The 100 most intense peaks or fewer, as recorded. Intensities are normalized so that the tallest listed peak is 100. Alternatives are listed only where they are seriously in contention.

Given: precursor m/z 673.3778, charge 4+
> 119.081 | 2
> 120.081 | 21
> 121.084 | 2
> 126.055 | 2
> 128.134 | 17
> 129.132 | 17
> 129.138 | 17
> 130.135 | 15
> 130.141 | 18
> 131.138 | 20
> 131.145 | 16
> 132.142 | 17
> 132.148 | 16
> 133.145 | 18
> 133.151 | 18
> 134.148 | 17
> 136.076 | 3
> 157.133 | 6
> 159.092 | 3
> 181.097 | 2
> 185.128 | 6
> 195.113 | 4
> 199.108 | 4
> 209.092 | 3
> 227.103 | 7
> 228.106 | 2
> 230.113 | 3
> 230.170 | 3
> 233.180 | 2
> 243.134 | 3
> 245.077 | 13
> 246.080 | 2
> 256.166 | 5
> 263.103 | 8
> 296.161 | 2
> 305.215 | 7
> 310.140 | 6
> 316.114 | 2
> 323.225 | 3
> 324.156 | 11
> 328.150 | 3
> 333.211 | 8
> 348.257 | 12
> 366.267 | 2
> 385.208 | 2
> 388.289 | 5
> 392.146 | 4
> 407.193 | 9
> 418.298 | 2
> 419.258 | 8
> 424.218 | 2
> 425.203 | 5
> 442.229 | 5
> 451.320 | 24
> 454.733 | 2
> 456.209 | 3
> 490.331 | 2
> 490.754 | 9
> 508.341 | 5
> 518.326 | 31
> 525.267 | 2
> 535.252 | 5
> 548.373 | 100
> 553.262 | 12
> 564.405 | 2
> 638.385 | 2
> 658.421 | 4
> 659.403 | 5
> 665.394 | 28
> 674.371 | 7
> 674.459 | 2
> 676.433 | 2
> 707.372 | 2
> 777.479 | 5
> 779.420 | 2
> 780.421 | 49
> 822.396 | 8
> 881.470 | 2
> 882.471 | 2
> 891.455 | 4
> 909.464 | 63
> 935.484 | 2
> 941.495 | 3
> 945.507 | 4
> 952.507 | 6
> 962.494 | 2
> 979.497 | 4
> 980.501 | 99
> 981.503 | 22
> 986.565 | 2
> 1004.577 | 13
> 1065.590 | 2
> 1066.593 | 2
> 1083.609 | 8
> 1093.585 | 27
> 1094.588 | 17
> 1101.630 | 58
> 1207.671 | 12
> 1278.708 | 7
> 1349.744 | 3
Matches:
* (+304.21)-NVFDEAILAALEPPETQPK(+304.21): 0.99
Mods: a TMTpro tag on the N-terminus and a TMTpro tag on K19
Calculated monoisotopic mass: 2689.4824 Da
Backbone bonds with an ion: 11 of 18
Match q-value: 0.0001
Residues whose order the peaks leave open: L8-E15
Peak identities:
- 120.081: imm F
- 121.084: imm F M+1
- 128.134: reporter
- 129.132: reporter
- 129.138: reporter
- 130.135: reporter
- 130.141: reporter
- 131.138: reporter
- 131.145: reporter
- 132.142: reporter
- 132.148: reporter
- 133.145: reporter
- 133.151: reporter
- 134.148: reporter
- 157.133: internal AI-CO
- 185.128: internal AI
- 195.113: internal PP
- 199.108: internal EP-CO
- 209.092: internal EP-H2O
- 227.103: internal EP
- 228.106: internal EP M+1
- 230.113: internal TQ
- 243.134: internal LE
- 245.077: internal DE
- 246.080: internal DE M+1
- 256.166: internal LAA
- 263.103: internal FD
- 305.215: intact tag
- 310.140: internal PET-H2O
- 316.114: internal DEA
- 324.156: internal EPP
- 328.150: internal PET
- 385.208: internal AALE
- 392.146: internal FDE
- 419.258: b1
- 425.203: internal PPET
- 451.320: y1
- 456.209: internal PETQ
- 490.331: a2
- 518.326: b2
- 548.373: y2
- 553.262: internal PPETQ
- 658.421: y3-H2O
- 659.403: y3-NH3
- 665.394: b3
- 676.433: y3
- 777.479: y4
- 780.421: b4
- 881.470: a5
- 882.471: a5 M+1
- 891.455: b5-H2O
- 909.464: b5
- 952.507: a6
- 962.494: b6-H2O
- 980.501: b6
- 981.503: b6 M+1
- 1065.590: a7
- 1066.593: a7 M+1
- 1083.609: y7-NH3
- 1093.585: b7
- 1094.588: b7 M+1

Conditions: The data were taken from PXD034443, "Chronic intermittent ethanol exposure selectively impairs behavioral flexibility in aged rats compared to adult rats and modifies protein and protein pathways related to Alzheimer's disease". Source species: Rattus norvegicus. Digestion enzyme: trypsin. Acquisition instrument: Q Exactive HF.